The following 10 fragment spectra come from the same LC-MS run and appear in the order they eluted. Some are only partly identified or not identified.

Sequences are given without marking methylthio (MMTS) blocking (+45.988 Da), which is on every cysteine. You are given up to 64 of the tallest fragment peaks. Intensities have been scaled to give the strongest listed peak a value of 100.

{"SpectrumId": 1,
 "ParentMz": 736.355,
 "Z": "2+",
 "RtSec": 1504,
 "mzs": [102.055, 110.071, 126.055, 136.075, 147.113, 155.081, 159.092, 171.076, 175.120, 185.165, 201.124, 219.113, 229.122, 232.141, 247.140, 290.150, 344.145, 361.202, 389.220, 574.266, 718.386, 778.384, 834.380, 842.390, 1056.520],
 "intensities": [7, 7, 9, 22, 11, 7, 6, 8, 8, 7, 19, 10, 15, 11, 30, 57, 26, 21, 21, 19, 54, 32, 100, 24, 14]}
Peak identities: none
Best candidate: unknown

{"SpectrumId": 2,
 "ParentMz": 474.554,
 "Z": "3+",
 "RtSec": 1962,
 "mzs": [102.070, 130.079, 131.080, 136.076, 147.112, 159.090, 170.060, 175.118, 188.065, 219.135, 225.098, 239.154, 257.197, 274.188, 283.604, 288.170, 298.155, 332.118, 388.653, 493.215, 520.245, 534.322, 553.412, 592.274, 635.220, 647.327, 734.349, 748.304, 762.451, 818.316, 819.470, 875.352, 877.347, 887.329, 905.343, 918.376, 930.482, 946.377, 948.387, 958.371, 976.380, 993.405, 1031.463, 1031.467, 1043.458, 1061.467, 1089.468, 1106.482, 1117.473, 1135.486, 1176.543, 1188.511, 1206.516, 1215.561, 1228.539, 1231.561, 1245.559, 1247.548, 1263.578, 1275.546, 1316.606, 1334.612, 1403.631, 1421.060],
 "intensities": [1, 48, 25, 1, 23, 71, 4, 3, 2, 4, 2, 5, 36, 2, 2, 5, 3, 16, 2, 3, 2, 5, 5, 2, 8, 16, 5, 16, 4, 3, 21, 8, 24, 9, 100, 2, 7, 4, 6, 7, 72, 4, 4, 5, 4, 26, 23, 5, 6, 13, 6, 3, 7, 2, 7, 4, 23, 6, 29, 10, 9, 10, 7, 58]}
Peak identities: none
Best candidate: no reliable match

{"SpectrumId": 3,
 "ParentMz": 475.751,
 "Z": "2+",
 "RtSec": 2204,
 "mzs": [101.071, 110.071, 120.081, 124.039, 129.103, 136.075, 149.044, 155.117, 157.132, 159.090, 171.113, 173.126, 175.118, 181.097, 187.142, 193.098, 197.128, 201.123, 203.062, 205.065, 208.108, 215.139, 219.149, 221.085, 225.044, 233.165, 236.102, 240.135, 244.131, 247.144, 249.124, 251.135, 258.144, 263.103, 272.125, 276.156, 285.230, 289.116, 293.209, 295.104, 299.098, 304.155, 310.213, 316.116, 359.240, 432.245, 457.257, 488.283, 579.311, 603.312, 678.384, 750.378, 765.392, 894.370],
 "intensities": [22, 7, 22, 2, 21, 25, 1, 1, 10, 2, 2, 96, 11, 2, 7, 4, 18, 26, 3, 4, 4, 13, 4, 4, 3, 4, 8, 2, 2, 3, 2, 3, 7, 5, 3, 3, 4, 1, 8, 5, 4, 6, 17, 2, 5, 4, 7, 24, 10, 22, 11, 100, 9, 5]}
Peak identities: 175.12 is y1 +R, 359.24 is y3 +AI, 488.28 is y4 +E, 603.31 is y5 +D, 750.38 is y6 +F, 201.12 is b2 +TV, 173.13 is a2, 219.15 is internal VF-CO, 247.14 is internal VF, 263.10 is internal FD, 316.12 is internal DEA, 120.08 is imm. F
Best candidate: TVFDEAIR
Conf.: 0.85
Other possibilities: other [0.15]
Bonds covered: 5 of 7 | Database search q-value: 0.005 | Order not fixed by the main ion series: T1-V2, A6-I7

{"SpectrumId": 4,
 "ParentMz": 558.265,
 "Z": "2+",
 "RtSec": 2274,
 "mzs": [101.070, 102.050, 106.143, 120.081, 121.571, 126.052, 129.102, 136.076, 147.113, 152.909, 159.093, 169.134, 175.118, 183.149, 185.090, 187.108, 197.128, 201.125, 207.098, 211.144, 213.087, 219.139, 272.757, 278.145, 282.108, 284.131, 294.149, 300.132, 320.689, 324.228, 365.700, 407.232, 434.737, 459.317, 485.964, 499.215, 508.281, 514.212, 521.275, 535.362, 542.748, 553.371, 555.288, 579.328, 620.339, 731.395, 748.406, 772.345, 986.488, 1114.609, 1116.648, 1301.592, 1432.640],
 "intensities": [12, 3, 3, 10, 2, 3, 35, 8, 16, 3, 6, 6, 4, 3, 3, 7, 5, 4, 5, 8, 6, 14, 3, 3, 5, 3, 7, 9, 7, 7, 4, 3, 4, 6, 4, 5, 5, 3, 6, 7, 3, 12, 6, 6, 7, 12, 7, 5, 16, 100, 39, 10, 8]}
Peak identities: none
Best candidate: not identified
A peptide near this m/z would explain some peaks: KTPLLPDSAQVNIM(ox)K/3 at m/z 557.64, with 147.11 is y1, 294.15 is y2, 407.23 is y3, 521.28 is y4, 553.37 is b5, 620.34 is y5, 748.41 is y6

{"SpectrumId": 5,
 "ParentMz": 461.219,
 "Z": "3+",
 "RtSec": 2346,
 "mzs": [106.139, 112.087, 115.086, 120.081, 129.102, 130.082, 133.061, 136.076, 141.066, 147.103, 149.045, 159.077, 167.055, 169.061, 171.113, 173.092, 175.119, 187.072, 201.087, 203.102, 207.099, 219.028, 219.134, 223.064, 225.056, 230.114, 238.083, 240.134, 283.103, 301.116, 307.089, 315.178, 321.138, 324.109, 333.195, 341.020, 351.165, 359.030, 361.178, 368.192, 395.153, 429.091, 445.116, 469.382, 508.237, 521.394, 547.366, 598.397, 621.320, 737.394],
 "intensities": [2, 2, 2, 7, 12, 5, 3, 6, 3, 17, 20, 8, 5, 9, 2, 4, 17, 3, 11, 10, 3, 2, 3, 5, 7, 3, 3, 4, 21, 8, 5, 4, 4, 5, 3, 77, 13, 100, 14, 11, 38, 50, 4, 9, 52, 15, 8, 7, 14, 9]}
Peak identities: none
Best candidate: unassigned

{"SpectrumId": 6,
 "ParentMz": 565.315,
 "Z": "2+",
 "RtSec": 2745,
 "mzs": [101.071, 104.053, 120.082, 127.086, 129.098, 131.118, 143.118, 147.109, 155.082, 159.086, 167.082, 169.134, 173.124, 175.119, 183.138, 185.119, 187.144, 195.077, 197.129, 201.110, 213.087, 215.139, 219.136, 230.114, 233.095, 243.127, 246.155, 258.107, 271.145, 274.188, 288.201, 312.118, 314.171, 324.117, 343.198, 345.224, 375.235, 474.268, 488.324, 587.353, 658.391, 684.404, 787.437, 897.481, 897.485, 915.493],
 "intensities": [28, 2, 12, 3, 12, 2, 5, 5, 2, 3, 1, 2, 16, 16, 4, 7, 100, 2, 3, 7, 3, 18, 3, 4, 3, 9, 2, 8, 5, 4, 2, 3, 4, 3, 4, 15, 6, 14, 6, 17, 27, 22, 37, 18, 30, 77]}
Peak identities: 175.12 is y1 +R, 288.20 is y2 +L, 658.39 is y5 +LQE, 787.44 is y6 +E, 915.49 is y7 +Q, 215.14 is b2 +LT, 343.20 is b3 +Q, 897.48 is y7-H2O, 197.13 is b2-H2O, 187.14 is a2, 230.11 is internal TQ, 258.11 is internal QE, 101.07 is imm. Q
Best candidate: LTQELQELR
Conf.: 0.75
Other possibilities: other [0.25]

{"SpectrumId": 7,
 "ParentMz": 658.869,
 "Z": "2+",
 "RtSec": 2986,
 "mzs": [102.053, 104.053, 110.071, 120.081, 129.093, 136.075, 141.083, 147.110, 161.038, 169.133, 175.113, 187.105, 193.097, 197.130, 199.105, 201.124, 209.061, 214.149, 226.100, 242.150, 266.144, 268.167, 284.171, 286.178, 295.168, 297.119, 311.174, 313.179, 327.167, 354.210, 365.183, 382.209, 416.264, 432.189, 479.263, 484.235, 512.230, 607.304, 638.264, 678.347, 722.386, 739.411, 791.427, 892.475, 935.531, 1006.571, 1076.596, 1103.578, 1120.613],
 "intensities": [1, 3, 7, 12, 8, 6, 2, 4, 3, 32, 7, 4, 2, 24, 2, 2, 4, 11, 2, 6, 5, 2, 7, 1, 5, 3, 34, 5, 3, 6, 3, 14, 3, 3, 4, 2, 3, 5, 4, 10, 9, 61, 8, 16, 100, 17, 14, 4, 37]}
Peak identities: none
Best candidate: no confident match

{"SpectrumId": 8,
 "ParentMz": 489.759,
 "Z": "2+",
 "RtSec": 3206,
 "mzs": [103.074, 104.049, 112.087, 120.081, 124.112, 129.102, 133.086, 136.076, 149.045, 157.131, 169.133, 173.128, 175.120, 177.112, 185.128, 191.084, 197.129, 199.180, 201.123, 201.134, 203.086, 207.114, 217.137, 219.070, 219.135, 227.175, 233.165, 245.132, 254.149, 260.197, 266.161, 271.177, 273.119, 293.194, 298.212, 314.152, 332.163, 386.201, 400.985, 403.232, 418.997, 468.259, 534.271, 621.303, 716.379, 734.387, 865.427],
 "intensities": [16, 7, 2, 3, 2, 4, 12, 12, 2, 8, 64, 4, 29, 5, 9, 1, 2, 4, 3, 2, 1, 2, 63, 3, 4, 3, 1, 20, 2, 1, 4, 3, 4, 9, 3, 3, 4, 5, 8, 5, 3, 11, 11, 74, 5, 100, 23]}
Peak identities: 175.12 is y1 +R, 403.23 is y3 +LD, 534.27 is y4 +M, 621.30 is y5 +S, 734.39 is y6 +I, 865.43 is y7 +M, 245.13 is b2 +LM, 273.12 is y2-NH3, 386.20 is y3-NH3, 716.38 is y6-H2O, 217.14 is a2, 173.13 is internal IS-CO, 201.12 is internal IS, 314.15 is internal MIS-H2O, 332.16 is internal MIS, 112.09 is imm. R-NH3
Best candidate: LMISMLDR
Conf.: 0.95
Bonds covered: 6 of 7 | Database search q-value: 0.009 | Order not fixed by the main ion series: L6-D7

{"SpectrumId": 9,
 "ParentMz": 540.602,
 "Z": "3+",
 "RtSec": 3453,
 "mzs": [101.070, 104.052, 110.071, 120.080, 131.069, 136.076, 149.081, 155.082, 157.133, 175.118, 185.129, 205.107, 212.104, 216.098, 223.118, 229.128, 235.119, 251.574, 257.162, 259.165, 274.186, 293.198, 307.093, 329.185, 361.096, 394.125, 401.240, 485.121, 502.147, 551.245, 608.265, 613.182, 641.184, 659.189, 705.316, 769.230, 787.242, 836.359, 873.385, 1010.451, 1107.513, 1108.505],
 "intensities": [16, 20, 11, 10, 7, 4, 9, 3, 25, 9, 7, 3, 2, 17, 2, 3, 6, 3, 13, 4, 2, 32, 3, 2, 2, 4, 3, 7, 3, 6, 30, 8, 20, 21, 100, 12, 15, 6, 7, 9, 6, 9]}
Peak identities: none
Best candidate: not identified

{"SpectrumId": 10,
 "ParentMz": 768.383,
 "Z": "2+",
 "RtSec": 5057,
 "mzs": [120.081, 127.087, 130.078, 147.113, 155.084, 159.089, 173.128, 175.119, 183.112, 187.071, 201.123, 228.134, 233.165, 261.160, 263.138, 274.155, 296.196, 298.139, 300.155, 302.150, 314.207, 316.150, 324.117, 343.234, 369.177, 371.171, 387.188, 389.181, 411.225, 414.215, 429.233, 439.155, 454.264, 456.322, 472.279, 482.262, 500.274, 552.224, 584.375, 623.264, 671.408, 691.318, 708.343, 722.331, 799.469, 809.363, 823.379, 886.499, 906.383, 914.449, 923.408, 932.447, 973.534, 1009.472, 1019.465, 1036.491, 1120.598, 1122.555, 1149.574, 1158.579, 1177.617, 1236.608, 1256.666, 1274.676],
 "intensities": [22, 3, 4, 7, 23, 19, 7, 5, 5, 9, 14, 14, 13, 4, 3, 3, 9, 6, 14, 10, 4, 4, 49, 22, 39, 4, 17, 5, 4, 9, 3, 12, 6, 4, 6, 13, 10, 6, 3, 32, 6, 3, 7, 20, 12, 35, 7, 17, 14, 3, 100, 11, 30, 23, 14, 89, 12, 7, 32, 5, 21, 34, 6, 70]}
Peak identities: 147.11 is y1 +K, 708.34 is y5, 823.38 is y6 +D, 1009.47 is y8 +SV, 1122.56 is y9 +L, 228.13 is b2 +LN, 414.22 is b3 +W, 691.32 is y5-NH3, 120.08 is imm. F, 159.09 is imm. W
Best candidate: LNWLSVDFNNWK
Conf.: 0.60
Other possibilities: other [0.40]
Likely interfering peptide: FLPGFSSGASQLPVK/2 at m/z 767.92, with 261.16 is b2, 343.23 is y3, 584.38 is y5, 671.41 is y6, 799.47 is y8, 886.50 is y9, 973.53 is y10, 1120.60 is y11, 1177.62 is y12, 1274.68 is y13

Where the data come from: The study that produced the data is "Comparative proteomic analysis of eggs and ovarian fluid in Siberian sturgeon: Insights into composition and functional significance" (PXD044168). This sample is of Acipenser baerii origin. Proteins were subjected to digestion with trypsin. The experiment used Orbitrap Exploris 480 as its mass spectrometer.